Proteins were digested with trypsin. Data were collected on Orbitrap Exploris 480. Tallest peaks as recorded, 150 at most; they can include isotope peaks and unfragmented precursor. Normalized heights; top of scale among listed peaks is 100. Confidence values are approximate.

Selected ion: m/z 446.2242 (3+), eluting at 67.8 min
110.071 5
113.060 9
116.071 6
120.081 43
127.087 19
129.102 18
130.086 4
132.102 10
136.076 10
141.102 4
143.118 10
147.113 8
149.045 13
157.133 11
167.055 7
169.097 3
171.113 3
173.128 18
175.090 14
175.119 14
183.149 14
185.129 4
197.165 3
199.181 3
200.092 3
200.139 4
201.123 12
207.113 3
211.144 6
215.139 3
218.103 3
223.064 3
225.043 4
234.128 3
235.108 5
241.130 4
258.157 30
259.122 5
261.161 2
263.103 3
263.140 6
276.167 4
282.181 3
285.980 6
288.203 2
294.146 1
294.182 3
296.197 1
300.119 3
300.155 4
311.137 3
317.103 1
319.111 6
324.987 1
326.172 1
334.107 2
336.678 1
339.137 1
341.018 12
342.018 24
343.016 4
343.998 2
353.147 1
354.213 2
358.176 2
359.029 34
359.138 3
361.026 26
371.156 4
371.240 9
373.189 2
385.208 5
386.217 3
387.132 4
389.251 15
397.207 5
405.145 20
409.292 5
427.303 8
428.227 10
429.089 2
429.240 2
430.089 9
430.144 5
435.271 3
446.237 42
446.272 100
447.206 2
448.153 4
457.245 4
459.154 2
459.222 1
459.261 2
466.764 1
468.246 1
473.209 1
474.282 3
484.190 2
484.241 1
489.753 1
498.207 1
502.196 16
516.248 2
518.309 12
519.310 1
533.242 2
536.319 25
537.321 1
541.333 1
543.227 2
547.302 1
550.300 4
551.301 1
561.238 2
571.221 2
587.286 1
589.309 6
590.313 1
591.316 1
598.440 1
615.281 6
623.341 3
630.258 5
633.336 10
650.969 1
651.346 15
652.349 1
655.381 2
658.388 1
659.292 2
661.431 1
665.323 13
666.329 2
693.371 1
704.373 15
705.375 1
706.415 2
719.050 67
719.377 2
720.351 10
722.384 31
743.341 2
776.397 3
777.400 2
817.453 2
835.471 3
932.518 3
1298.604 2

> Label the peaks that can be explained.
175.119 is y1 +R; 276.167 is y2 +T; 389.251 is y3 +L; 536.319 is y4 +F; 651.346 is y5 +D; 722.384 is y6 +A; 835.471 is y7 +I; 932.518 is y8 +P; 466.764 is y8^2; 405.145 is b4; 502.196 is b5 +P; 615.281 is b6 +I; 258.157 is y2-18; 371.240 is y3-18; 518.309 is y4-18; 633.336 is y5-18; 704.373 is y6-18; 817.453 is y7-18; 387.132 is b4-18; 484.190 is b5-18; 175.090 is a2; 587.286 is a6; 282.181 is internal PIA; 300.119 is internal SDP; 300.155 is internal IAD; 326.172 is internal DPI; 334.107 is internal MSD; 397.207 is internal DPIA; 120.081 is F immonium; 519.310 is y4-18 isotope; 537.321 is y4 isotope; 652.349 is y5 isotope; 705.375 is y6-18 isotope

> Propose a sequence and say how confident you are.
AMSDPIADFLTR (confident)

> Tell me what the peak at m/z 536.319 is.
m/z 536.319: y4, the last 4 residues (FLTR), charge 1+.